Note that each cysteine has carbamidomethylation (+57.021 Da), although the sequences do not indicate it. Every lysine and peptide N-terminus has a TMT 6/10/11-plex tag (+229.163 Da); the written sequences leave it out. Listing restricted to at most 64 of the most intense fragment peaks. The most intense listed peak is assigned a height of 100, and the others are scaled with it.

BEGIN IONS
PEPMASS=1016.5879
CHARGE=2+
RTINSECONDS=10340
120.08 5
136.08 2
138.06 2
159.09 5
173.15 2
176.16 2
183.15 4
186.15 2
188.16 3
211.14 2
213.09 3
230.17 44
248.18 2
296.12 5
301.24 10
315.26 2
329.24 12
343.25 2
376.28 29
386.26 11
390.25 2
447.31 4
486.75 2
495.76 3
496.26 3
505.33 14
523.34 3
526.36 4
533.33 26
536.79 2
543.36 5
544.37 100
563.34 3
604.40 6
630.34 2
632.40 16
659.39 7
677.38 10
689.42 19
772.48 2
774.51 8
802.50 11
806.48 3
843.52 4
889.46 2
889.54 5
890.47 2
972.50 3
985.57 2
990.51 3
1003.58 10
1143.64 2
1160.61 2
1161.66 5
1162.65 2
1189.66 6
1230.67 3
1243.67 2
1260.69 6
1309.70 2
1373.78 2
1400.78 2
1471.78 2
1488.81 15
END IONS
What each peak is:
  120.08 F immonium
  159.09 W immonium
  213.09 internal-DP
  230.17 tag ion
  301.24 a1
  329.24 b1
  376.28 y1
  386.26 b2
  447.31 y2
  505.33 a3
  526.36 y3-H2O
  533.33 b3
  544.37 y3
  604.40 a4
  632.40 b4
  659.39 y4
  689.42 b5
  772.48 y5
  774.51 a6
  802.50 b6
  843.52 y6
  889.54 b7
  985.57 b8-H2O
  1003.58 b8
  1143.64 y8
  1161.66 a9
  1189.66 b9
  1230.67 y9
  1243.67 b10-NH3
  1260.69 b10
  1373.78 b11
  1400.78 y11
  1471.78 b12-NH3
  1488.81 b12
Proposed peptides:
* VGFVGISNWALDPAK, firm, 99%
Calculated mass: 2031.1559 Da; Explained intensity: 83%; Cleavages seen: 14 of 14; Protein: E3 ubiquitin-protein ligase RNF213 (RNF213, Q63HN8); Residues: 2879-2893; Taxon: Homo sapiens; Neutral mass: 2031.161 Da; Order not shown by the fragments: none

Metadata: The sample derives from Homo sapiens. Sample conditions: material: lung tissue; clinical group: never-smoker lung adenocarcinoma without EGFR or ALK alteration; extract: tryptic peptides, high-pH reversed-phase fraction, global proteome; fraction: 24. Proteins were digested with trypsin. Peptides were fragmented with HCD and the spectra were recorded on Q Exactive.